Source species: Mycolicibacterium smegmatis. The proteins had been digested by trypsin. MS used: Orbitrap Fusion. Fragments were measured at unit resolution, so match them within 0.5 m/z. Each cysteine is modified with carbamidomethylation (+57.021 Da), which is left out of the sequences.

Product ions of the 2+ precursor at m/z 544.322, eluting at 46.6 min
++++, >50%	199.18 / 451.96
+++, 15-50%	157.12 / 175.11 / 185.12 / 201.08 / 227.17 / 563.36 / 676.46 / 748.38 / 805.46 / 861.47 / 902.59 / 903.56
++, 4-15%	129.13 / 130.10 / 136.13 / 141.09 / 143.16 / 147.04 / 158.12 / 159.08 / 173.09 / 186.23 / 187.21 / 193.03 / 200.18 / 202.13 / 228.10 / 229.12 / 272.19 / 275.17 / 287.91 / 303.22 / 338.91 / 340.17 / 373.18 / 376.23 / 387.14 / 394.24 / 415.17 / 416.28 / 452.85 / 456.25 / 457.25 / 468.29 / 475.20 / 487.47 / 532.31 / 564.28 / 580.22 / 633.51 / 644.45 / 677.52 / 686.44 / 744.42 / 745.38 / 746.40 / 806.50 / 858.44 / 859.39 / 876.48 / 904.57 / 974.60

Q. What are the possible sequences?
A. ILIDSAVTAGK
Confidence in the match: 99%

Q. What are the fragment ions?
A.
a2: 199.18
b2: 227.17
y9: 861.47
y8: 748.38
y5-H2O²⁺: 229.12
y4: 376.23
y10: 974.60
y7: 633.51
b3: 340.17
y1-H2O: 129.13
y1: 147.04
y2-NH3: 187.21
y5: 475.20
y3: 275.17

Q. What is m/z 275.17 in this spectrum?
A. It is y3 at m/z 275.17: the last 3 residues (AGK), charge 1+.